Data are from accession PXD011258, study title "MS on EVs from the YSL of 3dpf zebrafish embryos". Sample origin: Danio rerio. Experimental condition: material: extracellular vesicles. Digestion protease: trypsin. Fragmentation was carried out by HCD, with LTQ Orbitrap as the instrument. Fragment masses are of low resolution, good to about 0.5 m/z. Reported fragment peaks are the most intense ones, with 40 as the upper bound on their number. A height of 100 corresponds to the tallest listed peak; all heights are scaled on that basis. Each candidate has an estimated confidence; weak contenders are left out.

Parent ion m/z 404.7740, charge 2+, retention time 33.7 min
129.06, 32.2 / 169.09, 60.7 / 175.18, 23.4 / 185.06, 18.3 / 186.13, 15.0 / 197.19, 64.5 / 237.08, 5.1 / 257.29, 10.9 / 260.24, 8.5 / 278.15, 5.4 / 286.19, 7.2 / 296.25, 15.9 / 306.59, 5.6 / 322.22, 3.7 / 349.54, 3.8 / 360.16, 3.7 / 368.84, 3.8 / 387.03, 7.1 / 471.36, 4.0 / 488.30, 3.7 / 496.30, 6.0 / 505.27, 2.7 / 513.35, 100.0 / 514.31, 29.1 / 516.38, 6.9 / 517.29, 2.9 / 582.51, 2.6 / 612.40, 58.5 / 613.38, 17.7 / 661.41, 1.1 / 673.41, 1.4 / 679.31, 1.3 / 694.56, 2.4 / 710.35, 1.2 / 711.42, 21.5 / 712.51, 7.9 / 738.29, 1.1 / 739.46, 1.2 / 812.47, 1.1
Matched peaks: 513.35 = y4; 197.19 = b2; 169.09 = a2; 612.40 = y5; 129.06 = y1-H2O; 514.31 = y4 iso1; 613.38 = y5 iso1; 296.25 = b3; 257.29 = y4++; 260.24 = y2; 496.30 = y4-NH3; 278.15 = b3-H2O
Interpretation: VPVRPIK
Estimated confidence: low
Lower-ranked matches: PVVRPIK, very low
The order of two neighbouring residues is in doubt.
Neutral mass: 807.533 Da